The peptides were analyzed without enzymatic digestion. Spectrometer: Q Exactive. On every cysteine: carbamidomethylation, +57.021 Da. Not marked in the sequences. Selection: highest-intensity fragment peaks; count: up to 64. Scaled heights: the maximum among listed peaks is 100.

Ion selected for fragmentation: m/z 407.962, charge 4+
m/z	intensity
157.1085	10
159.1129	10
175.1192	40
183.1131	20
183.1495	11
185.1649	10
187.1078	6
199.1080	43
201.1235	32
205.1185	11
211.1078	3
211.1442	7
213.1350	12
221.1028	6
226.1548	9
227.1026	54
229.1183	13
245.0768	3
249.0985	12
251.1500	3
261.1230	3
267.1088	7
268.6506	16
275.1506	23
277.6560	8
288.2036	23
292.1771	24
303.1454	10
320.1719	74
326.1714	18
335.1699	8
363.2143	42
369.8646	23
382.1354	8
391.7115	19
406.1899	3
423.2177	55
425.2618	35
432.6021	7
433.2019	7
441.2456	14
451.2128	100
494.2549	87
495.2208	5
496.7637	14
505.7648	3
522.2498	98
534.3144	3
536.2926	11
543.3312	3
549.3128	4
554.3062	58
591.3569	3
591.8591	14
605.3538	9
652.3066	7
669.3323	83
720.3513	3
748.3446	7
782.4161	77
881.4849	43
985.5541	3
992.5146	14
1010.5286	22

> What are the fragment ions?
175.1192 → y1
288.2036 → y2
425.2618 → y3
213.1350 → y3^2+
554.3062 → y4
277.6560 → y4^2+
669.3323 → y5
335.1699 → y5^2+
782.4161 → y6
391.7115 → y6^2+
881.4849 → y7
441.2456 → y7^2+
1010.5286 → y8
505.7648 → y8^2+
369.8646 → y9^3+
320.1719 → b2
451.2128 → b3
522.2498 → b4
748.3446 → b6
157.1085 → y1-H2O
536.2926 → y4-H2O
268.6506 → y4-H2O^2+
652.3066 → y5-NH3
992.5146 → y8-H2O
496.7637 → y8-H2O^2+
303.1454 → b2-NH3
433.2019 → b3-H2O
292.1771 → a2
423.2177 → a3
494.2549 → a4
720.3513 → a6
199.1080 → internal PE-CO
201.1235 → internal EV-CO
211.1078 → internal EV-H2O
227.1026 → internal PE
229.1183 → internal EV
245.0768 → internal DE
249.0985 → internal EH-H2O
251.1500 → internal HI
267.1088 → internal EH
326.1714 → internal PEV
382.1354 → internal DEH
495.2208 → internal LDEH

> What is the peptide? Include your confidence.
RYMAPEVLDEHIR
Probability correct: 99%

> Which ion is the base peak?
m/z 451.2128 represents b3, namely the first 3 residues (RYM), charge 1+.